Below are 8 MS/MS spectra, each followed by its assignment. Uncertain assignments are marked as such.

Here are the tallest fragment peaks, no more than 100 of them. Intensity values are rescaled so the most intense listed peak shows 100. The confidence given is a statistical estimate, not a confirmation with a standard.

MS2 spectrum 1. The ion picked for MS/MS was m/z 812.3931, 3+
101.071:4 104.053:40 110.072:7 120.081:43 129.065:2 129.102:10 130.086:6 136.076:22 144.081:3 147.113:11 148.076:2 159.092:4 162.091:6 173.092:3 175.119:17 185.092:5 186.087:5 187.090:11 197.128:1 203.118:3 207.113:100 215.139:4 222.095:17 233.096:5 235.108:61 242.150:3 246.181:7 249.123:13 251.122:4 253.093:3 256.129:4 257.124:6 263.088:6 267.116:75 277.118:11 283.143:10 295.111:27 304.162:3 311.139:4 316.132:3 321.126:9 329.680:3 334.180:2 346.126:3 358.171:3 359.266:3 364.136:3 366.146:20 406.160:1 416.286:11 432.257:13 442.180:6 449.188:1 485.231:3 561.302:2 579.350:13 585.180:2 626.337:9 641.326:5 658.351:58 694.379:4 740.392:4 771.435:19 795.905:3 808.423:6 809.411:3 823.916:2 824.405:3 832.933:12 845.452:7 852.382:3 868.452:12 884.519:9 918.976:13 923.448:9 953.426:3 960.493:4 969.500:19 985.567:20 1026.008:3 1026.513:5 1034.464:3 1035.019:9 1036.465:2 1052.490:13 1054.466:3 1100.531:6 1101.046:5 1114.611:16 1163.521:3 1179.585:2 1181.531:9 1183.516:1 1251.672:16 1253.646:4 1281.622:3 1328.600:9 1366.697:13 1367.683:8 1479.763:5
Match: SFMMTTAGQIDHETLLPEKER picked at isotope +1
Reliability: 99%
PTMs: none | Order not fixed by the main ion series: S1-F2, G8-Q9
Fragment assignments:
mz,ion
101.071,Q immonium
104.053,M immonium
110.072,H immonium
120.081,F immonium
129.065,internal AG
173.092,internal TA
175.119,y1
186.087,internal GQ
197.128,internal TL-H2O
207.113,a2
215.139,internal TL
233.096,internal MT
235.108,b2
242.150,internal QI
253.093,internal DH
257.124,internal AGQ
263.088,internal MM
304.162,y2
329.680,y5^2
346.126,internal MMT-H2O
358.171,internal TAGQ
364.136,internal MMT
366.146,b3
432.257,y3
561.302,y4
626.337,y10^2
641.326,y5-NH3
658.351,y5
740.392,y12^2
771.435,y6
795.905,y13-NH3^2
832.933,y14^2
868.452,y15^2
884.519,y7
918.976,y16^2
960.493,y17-H2O^2
969.500,y17^2
985.567,y8
1026.008,y18-H2O^2
1026.513,y18-NH3^2
1035.019,y18^2
1100.531,y19^2
1114.611,y9
1183.516,b11
1251.672,y10
1366.697,y11

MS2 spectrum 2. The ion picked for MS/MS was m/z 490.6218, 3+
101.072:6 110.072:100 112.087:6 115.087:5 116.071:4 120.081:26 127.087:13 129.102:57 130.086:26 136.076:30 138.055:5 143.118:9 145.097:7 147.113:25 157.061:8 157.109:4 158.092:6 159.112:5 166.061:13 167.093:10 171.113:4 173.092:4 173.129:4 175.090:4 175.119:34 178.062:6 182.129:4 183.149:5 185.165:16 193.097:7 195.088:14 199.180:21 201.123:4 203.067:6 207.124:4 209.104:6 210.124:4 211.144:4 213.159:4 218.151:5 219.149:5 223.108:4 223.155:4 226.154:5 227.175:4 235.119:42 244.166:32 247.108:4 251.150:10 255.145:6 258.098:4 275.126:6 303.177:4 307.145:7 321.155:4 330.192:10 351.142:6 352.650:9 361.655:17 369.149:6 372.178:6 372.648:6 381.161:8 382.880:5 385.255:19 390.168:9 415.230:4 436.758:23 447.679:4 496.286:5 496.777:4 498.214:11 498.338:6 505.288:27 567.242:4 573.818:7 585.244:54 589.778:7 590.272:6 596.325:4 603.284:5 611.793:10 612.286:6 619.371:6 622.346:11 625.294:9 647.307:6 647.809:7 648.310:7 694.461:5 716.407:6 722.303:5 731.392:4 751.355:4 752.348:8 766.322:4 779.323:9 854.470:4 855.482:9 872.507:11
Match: ILPHHPSLRPFR
Reliability: 99%
PTMs: none | Error: +1.4 ppm | Order not fixed by the main ion series: P6-R9, P10-F11
Fragment assignments:
mz,ion
110.072,H immonium
112.087,R-NH3 immonium
120.081,F immonium
157.109,y1-H2O
158.092,y1-NH3
175.119,y1
199.180,a2
210.124,y3^2
227.175,b2
372.178,internal PHH
382.880,y9^3
415.230,y10^3
436.758,y7^2
496.286,y8-H2O^2
496.777,y8-NH3^2
505.288,y8^2
573.818,y9^2
622.346,y10^2
855.482,y7-NH3
872.507,y7

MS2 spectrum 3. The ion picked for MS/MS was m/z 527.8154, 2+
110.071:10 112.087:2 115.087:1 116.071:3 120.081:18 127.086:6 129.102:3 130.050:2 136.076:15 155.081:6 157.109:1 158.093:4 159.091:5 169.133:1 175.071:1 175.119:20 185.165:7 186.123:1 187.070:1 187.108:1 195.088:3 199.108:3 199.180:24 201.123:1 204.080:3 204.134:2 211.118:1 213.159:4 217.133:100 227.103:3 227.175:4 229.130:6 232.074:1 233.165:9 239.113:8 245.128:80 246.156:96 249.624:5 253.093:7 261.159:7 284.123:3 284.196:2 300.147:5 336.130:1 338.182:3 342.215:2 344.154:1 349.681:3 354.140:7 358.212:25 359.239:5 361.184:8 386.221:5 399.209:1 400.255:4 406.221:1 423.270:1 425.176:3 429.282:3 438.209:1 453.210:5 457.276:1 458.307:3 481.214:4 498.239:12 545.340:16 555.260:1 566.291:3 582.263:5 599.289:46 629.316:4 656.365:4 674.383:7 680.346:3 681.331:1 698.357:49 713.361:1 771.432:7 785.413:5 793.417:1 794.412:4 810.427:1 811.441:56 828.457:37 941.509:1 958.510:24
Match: unidentified

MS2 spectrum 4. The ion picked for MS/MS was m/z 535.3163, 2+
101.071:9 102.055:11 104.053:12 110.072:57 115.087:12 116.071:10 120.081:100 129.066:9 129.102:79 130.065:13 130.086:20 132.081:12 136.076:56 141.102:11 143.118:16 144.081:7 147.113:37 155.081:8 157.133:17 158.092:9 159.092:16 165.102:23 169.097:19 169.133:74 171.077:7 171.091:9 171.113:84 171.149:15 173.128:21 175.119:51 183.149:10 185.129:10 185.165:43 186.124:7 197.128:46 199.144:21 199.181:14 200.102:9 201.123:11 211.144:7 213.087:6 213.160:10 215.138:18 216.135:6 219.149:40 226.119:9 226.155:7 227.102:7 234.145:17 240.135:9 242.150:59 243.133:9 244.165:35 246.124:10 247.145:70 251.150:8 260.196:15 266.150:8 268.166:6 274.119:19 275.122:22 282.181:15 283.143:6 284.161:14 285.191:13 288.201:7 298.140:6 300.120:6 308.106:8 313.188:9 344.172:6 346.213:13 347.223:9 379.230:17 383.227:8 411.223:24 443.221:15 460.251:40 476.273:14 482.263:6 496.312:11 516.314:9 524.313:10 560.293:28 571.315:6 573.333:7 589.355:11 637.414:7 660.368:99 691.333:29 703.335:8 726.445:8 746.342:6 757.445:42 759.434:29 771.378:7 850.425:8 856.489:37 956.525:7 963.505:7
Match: no peptide assigned

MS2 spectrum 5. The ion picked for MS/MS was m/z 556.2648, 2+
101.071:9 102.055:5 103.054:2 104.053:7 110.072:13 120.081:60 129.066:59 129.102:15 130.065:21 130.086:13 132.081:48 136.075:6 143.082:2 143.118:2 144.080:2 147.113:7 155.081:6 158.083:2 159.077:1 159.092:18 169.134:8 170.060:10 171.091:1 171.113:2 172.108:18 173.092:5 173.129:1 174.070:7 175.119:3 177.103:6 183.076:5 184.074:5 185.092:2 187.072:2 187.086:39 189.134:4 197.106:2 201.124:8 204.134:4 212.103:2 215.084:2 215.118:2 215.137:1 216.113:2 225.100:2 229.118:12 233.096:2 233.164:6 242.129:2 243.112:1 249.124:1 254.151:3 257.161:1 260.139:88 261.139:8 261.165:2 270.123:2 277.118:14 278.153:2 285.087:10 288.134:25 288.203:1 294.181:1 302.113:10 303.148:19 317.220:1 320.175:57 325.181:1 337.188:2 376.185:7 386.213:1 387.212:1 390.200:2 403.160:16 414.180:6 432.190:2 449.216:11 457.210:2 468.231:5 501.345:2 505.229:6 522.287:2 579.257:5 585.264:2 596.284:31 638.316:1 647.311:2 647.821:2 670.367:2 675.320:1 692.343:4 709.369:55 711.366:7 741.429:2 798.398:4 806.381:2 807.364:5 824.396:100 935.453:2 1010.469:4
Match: TWDLFEMR[Methyl]
Reliability: 90%
PTMs: methylation on R8 | Error: -1.6 ppm | Order not fixed by the main ion series: none
Fragment assignments:
mz,ion
102.055,E immonium
104.053,M immonium
120.081,F immonium
159.092,W immonium
172.108,y1-NH3
189.134,y1
201.124,internal DL-CO
229.118,internal DL
249.124,internal FE-CO
260.139,a2
270.123,b2-H2O
277.118,internal FE
288.134,b2
302.113,internal WD
303.148,y2-NH3
320.175,y2
376.185,internal DLF
390.200,internal LFE
403.160,b3
432.190,y3-NH3
449.216,y3
505.229,internal DLFE
579.257,y4-NH3
596.284,y4
692.343,y5-NH3
709.369,y5
806.381,y6-H2O
807.364,y6-NH3
824.396,y6
1010.469,y7

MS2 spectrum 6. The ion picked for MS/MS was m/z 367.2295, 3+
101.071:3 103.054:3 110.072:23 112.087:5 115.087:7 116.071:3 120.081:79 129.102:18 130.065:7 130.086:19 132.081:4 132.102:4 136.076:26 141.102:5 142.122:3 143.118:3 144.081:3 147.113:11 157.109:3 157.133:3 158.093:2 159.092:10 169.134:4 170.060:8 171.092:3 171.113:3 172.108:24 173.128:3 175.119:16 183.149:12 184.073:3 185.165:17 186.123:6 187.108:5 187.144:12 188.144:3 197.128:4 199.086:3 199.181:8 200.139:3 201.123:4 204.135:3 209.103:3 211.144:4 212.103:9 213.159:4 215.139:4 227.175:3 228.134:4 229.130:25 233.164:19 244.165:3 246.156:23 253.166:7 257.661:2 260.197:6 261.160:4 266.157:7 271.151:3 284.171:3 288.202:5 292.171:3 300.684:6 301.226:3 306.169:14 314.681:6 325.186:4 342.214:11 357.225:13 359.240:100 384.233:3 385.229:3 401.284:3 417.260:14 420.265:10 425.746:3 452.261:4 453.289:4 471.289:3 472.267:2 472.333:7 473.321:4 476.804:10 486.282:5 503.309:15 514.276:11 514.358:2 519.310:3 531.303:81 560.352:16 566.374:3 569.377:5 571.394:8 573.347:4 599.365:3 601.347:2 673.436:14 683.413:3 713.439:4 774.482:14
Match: FIRNPLLGR[Methyl]
Reliability: 50%
Fragment assignments:
mz,ion
112.087,R-NH3 immonium
120.081,F immonium
143.118,internal LG-CO
171.113,internal LG
172.108,y1-NH3
183.149,internal PL-CO
199.181,internal LL-CO
211.144,internal PL
212.103,internal NP
227.175,internal LL
229.130,y2-NH3
233.164,a2
246.156,y2
261.160,b2
266.157,b4^2
271.151,internal RN
306.169,b5-NH3^2
314.681,b5^2
325.186,internal NPL
342.214,y6^2
359.240,y3
384.233,internal IRN
417.260,b3
420.265,y7^2
476.804,y8^2
503.309,a4
514.276,b4-NH3
531.303,b4
569.377,y5
683.413,y6

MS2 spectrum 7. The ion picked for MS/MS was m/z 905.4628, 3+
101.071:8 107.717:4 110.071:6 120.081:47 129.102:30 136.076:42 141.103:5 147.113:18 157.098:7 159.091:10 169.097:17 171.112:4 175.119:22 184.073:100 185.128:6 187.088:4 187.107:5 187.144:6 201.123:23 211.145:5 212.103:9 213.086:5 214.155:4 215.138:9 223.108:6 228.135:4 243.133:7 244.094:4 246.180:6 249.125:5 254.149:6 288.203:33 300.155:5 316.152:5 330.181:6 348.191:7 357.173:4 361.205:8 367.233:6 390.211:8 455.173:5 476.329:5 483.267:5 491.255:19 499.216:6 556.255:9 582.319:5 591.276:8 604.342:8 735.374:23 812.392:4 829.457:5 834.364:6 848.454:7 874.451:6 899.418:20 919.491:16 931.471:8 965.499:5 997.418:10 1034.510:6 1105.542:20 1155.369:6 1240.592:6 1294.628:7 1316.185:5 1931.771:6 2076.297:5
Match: QDIDYAQYLALLSIADALMITSQR picked at isotope +2
Reliability: 99%
PTMs: none | Order not fixed by the main ion series: Q1-D2, D4-Q7, L9-L11, L12-A15, S22-Q23
Fragment assignments:
mz,ion
101.071,a1
136.076,Y immonium
175.119,y1
244.094,b2
300.155,internal IAD
348.191,internal YLA
357.173,b3
390.211,y3
455.173,b4-NH3
491.255,y4
604.342,y5
735.374,y6
834.364,b7
848.454,y7
919.491,y8
997.418,b8
1034.510,y9
1294.628,b11

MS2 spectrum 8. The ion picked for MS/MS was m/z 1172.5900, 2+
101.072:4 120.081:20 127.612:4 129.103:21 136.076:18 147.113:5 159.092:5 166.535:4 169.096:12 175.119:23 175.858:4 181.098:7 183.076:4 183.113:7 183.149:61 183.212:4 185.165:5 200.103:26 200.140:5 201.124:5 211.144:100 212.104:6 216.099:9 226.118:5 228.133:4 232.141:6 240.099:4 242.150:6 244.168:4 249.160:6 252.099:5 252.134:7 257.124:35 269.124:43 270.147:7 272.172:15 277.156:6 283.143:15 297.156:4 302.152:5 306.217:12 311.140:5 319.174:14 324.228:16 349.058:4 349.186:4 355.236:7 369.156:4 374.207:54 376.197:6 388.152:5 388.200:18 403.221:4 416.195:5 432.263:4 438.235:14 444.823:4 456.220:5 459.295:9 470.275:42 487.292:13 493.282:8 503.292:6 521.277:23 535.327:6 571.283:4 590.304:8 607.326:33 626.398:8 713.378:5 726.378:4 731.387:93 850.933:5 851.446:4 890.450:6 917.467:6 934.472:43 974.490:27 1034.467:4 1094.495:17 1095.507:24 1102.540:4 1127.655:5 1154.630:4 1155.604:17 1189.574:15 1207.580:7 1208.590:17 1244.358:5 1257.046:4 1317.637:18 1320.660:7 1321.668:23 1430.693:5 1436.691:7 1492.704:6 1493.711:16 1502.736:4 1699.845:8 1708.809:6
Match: IPIYFSQGDLLC[Carbamidomethyl]PTEHPTPR picked at isotope +3
Reliability: 85%
Competing matches: IPIYFSQ[Deamidated]GDLLC[Carbamidomethyl]PTEHPTPR picked at isotope +2 (confidence 15%)
The 1 Da shift has two readings: isotope or deamidation.
PTMs: carbamidomethylation on C12 | Order not fixed by the main ion series: I1-P2, F5-Q7, G8-D9, P13-E15, P17-T18
Fragment assignments, assuming the first:
mz,ion
101.072,Q immonium
120.081,F immonium
136.076,Y immonium
175.119,y1
183.149,a2
211.144,b2
272.172,y2
306.217,b3-H2O
324.228,b3
374.207,internal PIY
459.295,a4
470.275,y4
487.292,b4
521.277,internal PIYF
590.304,y5-NH3
607.326,y5
934.472,y8
1094.495,y9
1095.507,y9 isotope
1189.574,y10-H2O
1207.580,y10
1208.590,y10 isotope
1320.660,y11
1321.668,y11 isotope
1492.704,y13
1493.711,y13 isotope

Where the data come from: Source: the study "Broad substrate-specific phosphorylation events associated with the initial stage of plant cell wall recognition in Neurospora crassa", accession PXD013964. This one is from Neurospora crassa. Recorded for this sample: strain: FGSC 2489; genotype: wild type; medium: Vogel's salts, pre-grown on 2% sucrose; treatment: glucomannodextrins; dose: 2 mM; time: 2 minute. The proteins underwent trypsin digestion. Run on Q Exactive.